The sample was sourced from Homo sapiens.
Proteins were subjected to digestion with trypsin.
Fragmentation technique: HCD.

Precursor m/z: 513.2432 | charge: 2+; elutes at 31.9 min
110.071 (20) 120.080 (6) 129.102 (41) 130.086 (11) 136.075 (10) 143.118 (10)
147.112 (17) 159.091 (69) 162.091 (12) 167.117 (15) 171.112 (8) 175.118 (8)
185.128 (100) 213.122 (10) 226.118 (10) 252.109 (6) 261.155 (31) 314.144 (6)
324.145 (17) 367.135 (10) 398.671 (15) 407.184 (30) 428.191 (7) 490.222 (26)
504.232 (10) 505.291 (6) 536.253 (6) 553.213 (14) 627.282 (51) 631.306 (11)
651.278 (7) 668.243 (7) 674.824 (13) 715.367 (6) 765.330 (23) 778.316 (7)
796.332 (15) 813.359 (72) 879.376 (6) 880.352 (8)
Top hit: [Acetyl]-GIWHNDNK 0.99
PTMs: acetylation on the N-terminus
Calculated monoisotopic mass: 1024.4726 Da
Mass error: -0.8 ppm
Explained intensity: 80%
Backbone bonds with an ion: 5 of 7
Order not shown by the fragments: G1-I2, N5-D6
Assignments:
  147.11 y1
  261.16 y2
  490.22 y4
  627.28 y5
  314.14 y5^2
  813.36 y6
  407.18 y6^2
  213.12 b2
  536.25 b4
  765.33 b6
  879.38 b7
  129.10 y1-H2O
  130.09 y1-NH3
  796.33 y6-NH3
  398.67 y6-NH3^2
  185.13 a2
  504.23 precursor-H2O^2
  252.11 int. HN
  324.15 int. WH
  367.14 int. HND
  553.21 int. WHND
  110.07 immonium H
  159.09 immonium W